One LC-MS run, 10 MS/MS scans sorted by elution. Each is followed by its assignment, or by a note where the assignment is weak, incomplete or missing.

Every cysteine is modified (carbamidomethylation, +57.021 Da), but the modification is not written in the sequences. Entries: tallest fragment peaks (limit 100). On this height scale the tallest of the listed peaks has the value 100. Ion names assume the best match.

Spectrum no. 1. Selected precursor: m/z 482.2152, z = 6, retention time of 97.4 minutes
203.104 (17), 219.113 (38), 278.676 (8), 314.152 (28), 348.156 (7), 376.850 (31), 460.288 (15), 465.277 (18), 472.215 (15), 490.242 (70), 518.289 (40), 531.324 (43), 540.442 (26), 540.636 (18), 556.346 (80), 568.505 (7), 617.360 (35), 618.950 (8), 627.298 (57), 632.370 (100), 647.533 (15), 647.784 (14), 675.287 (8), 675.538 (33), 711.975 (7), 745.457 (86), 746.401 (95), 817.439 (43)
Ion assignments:
- 490.242: y3
- 627.298: y4
- 314.152: y4(2+)
- 472.215: y7(2+)
- 376.850: y9(3+)
- 618.950: y14(3+)
Candidate: ATQDTTHYDYYREDGKNAMHWER via the M+1 peak (toss-up, 60%)
Observed mass: 2887.248 Da (M+1 peak)

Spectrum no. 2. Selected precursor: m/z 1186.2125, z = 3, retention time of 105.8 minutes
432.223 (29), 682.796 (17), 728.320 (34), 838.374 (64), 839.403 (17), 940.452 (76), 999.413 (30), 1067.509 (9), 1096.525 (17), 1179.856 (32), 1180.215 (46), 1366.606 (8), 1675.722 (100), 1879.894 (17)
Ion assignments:
- 432.223: y4
- 999.413: y9
- 682.796: y12(2+)
- 1675.722: y15
- 838.374: y15(2+)
- 728.320: b6
- 1067.509: b9
- 1366.606: b12
- 1879.894: b17
- 940.452: b17(2+)
- 1179.856: prec-NH3(3+)
Candidate: SERPEEPNKPSDAESLLPVDEHVEEGHDAEGR via the M+2 peak (toss-up, 60%)
Observed mass: 3555.616 Da (M+2 peak)

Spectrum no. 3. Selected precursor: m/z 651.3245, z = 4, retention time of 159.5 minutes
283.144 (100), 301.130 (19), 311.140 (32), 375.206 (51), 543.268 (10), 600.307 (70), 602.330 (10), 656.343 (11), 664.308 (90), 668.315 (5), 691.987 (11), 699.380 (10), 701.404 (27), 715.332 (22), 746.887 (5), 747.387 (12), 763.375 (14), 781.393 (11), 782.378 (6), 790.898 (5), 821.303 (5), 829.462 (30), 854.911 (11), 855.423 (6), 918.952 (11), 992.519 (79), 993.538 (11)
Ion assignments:
- 664.308: y6
- 763.375: y7
- 301.130: b2
- 656.343: b5
- 746.887: b12(2+)
- 854.911: b14(2+)
- 918.952: b15(2+)
- 600.307: y6-CH4SO
- 699.380: y7-CH4SO
- 715.332: y13-H2O(2+)
- 781.393: b13-H2O(2+)
- 747.387: b12(2+)+i
Candidate: HYEIIFLVHPDQSEQVGGM[Oxidation]VER via the M+3 peak (very likely, 90%)
Mods: oxidation on M19; Formula: C115H175N31O36S; Explained intensity: 42%; Observed mass: 2601.269 Da (M+3 peak); Order taken from the database: H1-Y2, E3-I5, F6-Q12, S13-E14, G17-R22

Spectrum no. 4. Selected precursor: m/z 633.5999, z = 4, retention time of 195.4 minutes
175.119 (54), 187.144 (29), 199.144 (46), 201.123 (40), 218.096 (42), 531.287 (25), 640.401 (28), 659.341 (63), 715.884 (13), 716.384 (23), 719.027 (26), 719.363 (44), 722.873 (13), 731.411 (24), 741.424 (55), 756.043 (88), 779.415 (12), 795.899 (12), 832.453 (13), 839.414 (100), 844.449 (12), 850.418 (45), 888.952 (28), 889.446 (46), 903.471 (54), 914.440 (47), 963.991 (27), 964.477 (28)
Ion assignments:
- 175.119: y1
- 531.287: y4
- 731.411: y6
- 832.453: y7
- 659.341: y12(2+)
- 715.884: y13(2+)
- 795.899: y14(2+)
- 839.414: y15(2+)
- 888.952: y16(2+)
- 199.144: b2
- 640.401: b7
- 201.123: int(TV)
- 716.384: y13(2+)+i
- 889.446: y16(2+)+i
Candidate: VVITGLGIVSCLGNDKATVTENLR via the M+2 peak (near certain, 99%)
Mods: only the fixed ones; Formula: C108H189N31O36S; Explained intensity: 50%; Observed mass: 2530.370 Da (M+2 peak); Order taken from the database: I3-G7, G13-A17, V19-T20, E21-L23

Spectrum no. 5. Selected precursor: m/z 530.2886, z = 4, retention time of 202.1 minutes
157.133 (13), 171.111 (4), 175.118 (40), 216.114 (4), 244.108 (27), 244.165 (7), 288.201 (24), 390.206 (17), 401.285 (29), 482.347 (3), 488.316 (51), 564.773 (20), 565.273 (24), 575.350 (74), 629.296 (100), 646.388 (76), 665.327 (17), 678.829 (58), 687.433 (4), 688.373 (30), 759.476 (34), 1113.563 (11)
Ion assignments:
- 175.118: y1
- 288.201: y2
- 401.285: y3
- 488.316: y4
- 575.350: y5
- 646.388: y6
- 759.476: y7
- 244.108: b2
- 564.773: b9(2+)
- 629.296: b10(2+)
- 678.829: b11(2+)
- 216.114: a2
- 565.273: b9(2+)+i
Candidate: GWDKDRELQEVLASSLLR via the M+3 peak (near certain, 99%)
Mods: none; Formula: C92H151N27O30; Explained intensity: 84%; Observed mass: 2117.125 Da (M+3 peak); Order taken from the database: G1-W2, D3-Q9

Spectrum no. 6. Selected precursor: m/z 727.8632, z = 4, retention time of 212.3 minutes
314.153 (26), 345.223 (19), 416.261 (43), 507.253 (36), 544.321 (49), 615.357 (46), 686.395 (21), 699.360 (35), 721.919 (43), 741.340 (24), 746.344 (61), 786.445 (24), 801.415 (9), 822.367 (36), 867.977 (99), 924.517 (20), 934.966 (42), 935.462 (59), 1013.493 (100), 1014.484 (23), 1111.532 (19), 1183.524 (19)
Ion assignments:
- 345.223: y3
- 416.261: y4
- 544.321: y5
- 615.357: y6
- 686.395: y7
- 801.415: y8
- 934.966: y16(2+)
- 741.340: b7
- 507.253: b5-H2O
- 935.462: y16(2+)+i
Candidate: KDSPPTDPSLPFRLYEDFDAAQAGIR via the M+2 peak (very likely, 90%)
Mods: none; Formula: C130H196N34O42; Explained intensity: 41%; Observed mass: 2907.424 Da (M+2 peak); Order taken from the database: K1-D7, P8-L10, P11-F18, G24-R26

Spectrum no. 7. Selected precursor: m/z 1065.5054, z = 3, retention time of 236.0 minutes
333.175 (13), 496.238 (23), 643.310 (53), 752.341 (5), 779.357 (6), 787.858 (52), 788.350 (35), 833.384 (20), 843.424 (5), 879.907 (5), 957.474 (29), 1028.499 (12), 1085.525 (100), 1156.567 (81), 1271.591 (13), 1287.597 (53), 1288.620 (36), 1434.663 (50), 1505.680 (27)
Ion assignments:
- 333.175: y3
- 496.238: y4
- 643.310: y5
- 843.424: y7
- 957.474: y8
- 1028.499: y9
- 1085.525: y10
- 1156.567: y11
- 1287.597: y12
- 1434.663: y13
- 1505.680: y14
- 752.341: b13(2+)
- 787.858: b14(2+)
- 879.907: b16(2+)
- 779.357: b14-NH3(2+)
Candidate: LSAGREQMNEQMQALAFMAGANSIFYGEK via the M+2 peak (very likely, 90%)
Mods: none; Formula: C137H214N38O44S3; Explained intensity: 83%; Observed mass: 3193.494 Da (M+2 peak); Order taken from the database: L1-Q13, S23-I24, G27-K29

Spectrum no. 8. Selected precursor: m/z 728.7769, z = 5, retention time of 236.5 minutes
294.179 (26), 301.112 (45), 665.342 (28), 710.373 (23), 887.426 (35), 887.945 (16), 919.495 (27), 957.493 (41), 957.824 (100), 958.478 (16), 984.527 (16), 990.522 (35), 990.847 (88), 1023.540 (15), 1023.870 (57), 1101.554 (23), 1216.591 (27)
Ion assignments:
- 294.179: y2
- 665.342: y5
- 1101.554: y9
- 1216.591: y10
- 887.426: y15(2+)
- 957.493: y27(3+)
- 990.522: y28(3+)
- 1023.540: y29(3+)
- 984.527: b21(2+)
- 301.112: int(N[Deamidated]GQ)
- 957.824: y27(3+)+i
Candidate: SALN[Deamidated]GQVVDGGAGLKKGTVITDEVLDGLEHGQWFK (very likely, 85%)
Mods: deamidation on N4; Formula: C161H255N43O53; Explained intensity: 63%; Observed mass: 3638.848 Da; Order taken from the database: S1-Q6, D9-I20, D22-L25, G27-H30, G31-W33, F34-K35

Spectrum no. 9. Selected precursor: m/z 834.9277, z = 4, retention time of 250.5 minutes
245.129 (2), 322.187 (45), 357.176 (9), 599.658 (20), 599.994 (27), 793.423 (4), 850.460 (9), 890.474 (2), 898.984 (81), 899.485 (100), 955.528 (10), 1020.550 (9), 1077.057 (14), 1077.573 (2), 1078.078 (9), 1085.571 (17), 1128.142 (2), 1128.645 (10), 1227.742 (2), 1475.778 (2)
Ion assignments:
- 322.187: y2
- 850.460: y15(2+)
- 898.984: y16(2+)
- 599.658: y16(3+)
- 955.528: y17(2+)
- 1077.057: y19(2+)
- 793.423: y21(3+)
- 890.474: y16-NH3(2+)
- 357.176: int(NEL)
- 599.994: y16(3+)+i
- 899.485: y16(2+)+i
Candidate: TANEGWAINPQNELPPILAQVAGDERIDFR via the M+2 peak (toss-up, 40%); else TANEGWAINPQNELPPILAQIAGDDRIDFR via the M+2 peak (long shot, 15%)
Observed mass: 3335.682 Da (M+2 peak)

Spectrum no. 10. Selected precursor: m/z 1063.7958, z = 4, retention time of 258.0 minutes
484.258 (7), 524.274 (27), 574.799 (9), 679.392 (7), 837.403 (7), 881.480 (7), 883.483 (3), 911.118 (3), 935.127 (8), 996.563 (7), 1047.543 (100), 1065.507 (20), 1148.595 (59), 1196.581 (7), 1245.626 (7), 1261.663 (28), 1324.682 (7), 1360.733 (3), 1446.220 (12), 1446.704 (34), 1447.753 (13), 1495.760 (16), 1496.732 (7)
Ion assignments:
- 1148.595: b11
- 574.799: b11(2+)
- 1261.663: b24(2+)
- 1245.626: b12-H2O
Candidate: AHLEVLAALDDN[Deamidated]LLIDAVQKAGYSASLPQSTKDDQSAVQR (long shot, 15%); else LGMTVIEGDVEISKLDRFVEAGACGTAAVITPIGGIEYNGK via the M+1 peak (long shot, 15%); else AHLEVLAALDDNLLIDAVQ[Deamidated]KAGYSASLPQSTKDDQSAVQR (long shot, 10%); else AHLEVLAALDDNLLIDAVQKAGYSASLPQSTKDDQSAVQ[Deamidated]R (long shot, 5%)
Observed mass: 4251.154 Da

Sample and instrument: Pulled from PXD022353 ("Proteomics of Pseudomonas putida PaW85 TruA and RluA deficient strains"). Sample from Pseudomonas putida KT2440. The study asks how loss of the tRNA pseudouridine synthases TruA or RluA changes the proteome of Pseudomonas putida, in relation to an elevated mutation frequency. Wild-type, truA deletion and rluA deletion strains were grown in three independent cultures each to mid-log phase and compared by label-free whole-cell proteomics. Conditions of this sample: strain: PaW85 (KT2440 isogenic); material: whole cells; genotype: truA deletion; medium: M9 glucose + casamino acids; time: mid-log phase. Proteins were subjected to digestion with trypsin. Source instrument: LTQ Orbitrap XL.